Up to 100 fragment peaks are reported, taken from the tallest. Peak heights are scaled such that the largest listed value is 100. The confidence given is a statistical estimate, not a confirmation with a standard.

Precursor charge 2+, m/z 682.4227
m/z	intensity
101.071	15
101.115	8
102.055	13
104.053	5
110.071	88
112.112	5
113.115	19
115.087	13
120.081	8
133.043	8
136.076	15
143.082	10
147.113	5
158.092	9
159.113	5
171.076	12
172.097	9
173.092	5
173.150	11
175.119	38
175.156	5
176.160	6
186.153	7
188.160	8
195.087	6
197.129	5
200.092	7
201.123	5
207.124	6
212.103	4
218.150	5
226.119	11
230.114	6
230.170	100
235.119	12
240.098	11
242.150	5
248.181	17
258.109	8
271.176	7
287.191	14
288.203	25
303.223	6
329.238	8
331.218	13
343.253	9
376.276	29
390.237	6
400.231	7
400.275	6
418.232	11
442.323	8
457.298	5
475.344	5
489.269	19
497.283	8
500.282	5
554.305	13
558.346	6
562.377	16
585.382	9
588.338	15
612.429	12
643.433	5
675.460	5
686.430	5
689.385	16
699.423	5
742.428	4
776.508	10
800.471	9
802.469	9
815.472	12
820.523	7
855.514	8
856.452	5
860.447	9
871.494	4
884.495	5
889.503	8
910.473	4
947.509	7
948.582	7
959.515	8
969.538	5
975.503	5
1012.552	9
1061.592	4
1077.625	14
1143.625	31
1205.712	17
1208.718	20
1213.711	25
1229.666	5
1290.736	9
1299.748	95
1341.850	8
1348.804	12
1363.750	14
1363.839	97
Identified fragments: {"376.28": "y1+ +K[TMT6plex]", "475.34": "y2+ +V", "562.38": "y3+ +S", "675.46": "y4+ +I", "776.51": "y5+ +T", "287.19": "b1+ +[TMT6plex]-G", "418.23": "b2+ +M", "489.27": "b3+ +A", "588.34": "b4+ +V", "689.39": "b5+ +T", "802.47": "b6+ +I", "889.50": "b7+ +S", "871.49": "b7-H2O+", "390.24": "a2+", "1363.84": "precursor+", "104.05": "immonium M", "230.17": "tag ion"}
Top candidate: [TMT6plex]-GMAVTISVK[TMT6plex]
Reliability: 90%
Modifications: a TMT 6/10/11-plex tag on the N-terminus and a TMT 6/10/11-plex tag on K9
Monoisotopic mass: 1362.8311 Da
Error: -0.2 ppm
Explained intensity: 28%
Bonds covered: 8 of 8
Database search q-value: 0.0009
Source protein: Interleukin-18 (IL18, Q14116)
Species: Homo sapiens
Measured neutral mass: 1362.831 Da

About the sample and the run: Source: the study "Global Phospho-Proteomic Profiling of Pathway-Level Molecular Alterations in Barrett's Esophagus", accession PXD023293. Sample: Homo sapiens. Conditions of this sample: material: esophageal biopsy; multiplexed: Barrett's esophagus, paired adjacent normal and non-Barrett's control biopsies. The protease here was trypsin. The data come from Q Exactive HF-X. Fragment peaks have been charge-reduced to 1+ wherever their charge could be determined.